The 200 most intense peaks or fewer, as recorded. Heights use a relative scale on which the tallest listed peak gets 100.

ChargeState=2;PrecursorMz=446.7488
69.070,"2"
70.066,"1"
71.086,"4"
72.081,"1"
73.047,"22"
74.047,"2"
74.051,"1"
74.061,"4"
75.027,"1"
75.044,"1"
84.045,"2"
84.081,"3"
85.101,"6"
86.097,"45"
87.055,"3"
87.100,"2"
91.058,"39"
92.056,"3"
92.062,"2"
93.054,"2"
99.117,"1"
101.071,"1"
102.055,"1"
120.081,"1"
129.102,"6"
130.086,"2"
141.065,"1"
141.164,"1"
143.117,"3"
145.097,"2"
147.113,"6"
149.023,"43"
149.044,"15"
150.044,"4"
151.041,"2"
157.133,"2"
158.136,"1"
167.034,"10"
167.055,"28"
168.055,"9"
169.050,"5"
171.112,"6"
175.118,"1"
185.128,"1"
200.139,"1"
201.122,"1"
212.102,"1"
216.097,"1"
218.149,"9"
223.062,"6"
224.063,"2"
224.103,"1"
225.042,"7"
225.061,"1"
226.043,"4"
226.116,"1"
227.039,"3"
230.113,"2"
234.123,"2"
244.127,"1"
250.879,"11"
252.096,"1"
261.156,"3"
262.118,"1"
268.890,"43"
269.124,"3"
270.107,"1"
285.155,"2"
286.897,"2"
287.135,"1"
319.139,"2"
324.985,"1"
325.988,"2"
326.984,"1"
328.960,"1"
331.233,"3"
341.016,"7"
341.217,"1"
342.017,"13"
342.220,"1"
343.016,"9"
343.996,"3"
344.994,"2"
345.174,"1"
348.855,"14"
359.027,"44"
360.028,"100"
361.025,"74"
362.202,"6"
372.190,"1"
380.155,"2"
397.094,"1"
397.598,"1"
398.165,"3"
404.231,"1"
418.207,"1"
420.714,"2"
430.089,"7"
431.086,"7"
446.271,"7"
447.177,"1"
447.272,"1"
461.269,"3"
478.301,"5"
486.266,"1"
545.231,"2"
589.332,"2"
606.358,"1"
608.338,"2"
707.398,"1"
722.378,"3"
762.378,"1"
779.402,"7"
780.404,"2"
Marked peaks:
- 147.113: y1
- 261.156: y2
- 362.202: y3
- 461.269: y4
- 608.338: y5
- 722.378: y6
- 779.402: y7
- 171.112: b2
- 285.155: b3
- 129.102: y1-H2O
- 130.086: y1-NH3
- 244.127: y2-NH3
- 345.174: y3-NH3
- 762.378: y7-NH3
- 143.117: a2
- 72.081: imm(V)
- 74.061: imm(T)
- 84.081: imm(K-NH3)
- 86.097: imm(L/I)
- 87.055: imm(N)
- 120.081: imm(F)
- 87.100: imm(L/I) 13C
- 780.404: y7 13C
Possible sequences:
- IGNFVTNK (90%)
Molecular formula: C40H65N11O12; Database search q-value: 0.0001; Precursor neutral mass: 891.483 Da; Order not shown by the fragments: none

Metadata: Species of origin: Saccharomyces cerevisiae. Conditions of this sample: strain: BY4741; material: cells; genotype: NAT3-protein A tagged; treatment: bait Nat3p (NatB); extract: IgG affinity purification of translating ribosomes (sel-TRAP). For digestion, trypsin was used. Spectra were recorded on Q Exactive using HCD fragmentation.